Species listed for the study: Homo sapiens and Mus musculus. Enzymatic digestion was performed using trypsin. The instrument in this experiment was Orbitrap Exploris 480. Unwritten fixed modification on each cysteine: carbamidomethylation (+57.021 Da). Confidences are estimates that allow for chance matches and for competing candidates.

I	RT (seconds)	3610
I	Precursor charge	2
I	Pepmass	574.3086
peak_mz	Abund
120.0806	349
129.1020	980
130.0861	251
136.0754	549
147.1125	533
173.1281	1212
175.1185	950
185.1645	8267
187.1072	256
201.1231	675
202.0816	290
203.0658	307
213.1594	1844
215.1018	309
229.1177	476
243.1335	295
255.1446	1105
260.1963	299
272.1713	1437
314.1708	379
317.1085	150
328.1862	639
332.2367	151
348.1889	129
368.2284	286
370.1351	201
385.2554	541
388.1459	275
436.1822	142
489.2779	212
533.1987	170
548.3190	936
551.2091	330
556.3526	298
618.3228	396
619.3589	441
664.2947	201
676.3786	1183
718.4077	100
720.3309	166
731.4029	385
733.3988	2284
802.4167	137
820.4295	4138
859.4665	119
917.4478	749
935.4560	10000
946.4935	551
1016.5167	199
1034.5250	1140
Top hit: LVDSGGAYLPR
Certainty: almost certain, 99%
Alternatives: none found
Mods: none
Elemental formula: C51H82N14O16
Calculated mass: 1146.6033 Da
Precursor mass error: -0.6 ppm
Intensity explained: 81%
Bonds covered: 10 of 10
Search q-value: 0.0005
Specificity: one end was not made by the enzyme
Annotation:
136.0754	immonium Y
175.1185	y(1)
185.1645	a(2)
187.1072	int VD-CO
202.0816	int SGG
203.0658	int DS
213.1594	b(2)
215.1018	int VD
255.1446	y(2)-NH3
272.1713	y(2)
317.1085	int DSGG
328.1862	b(3)
348.1889	int AYL
368.2284	y(3)-NH3
385.2554	y(3)
548.3190	y(4)
619.3589	y(5)
676.3786	y(6)
733.3988	y(7)
802.4167	y(8)-H2O
820.4295	y(8)
917.4478	y(9)-H2O
935.4560	y(9)
1016.5167	y(10)-H2O
1034.5250	y(10)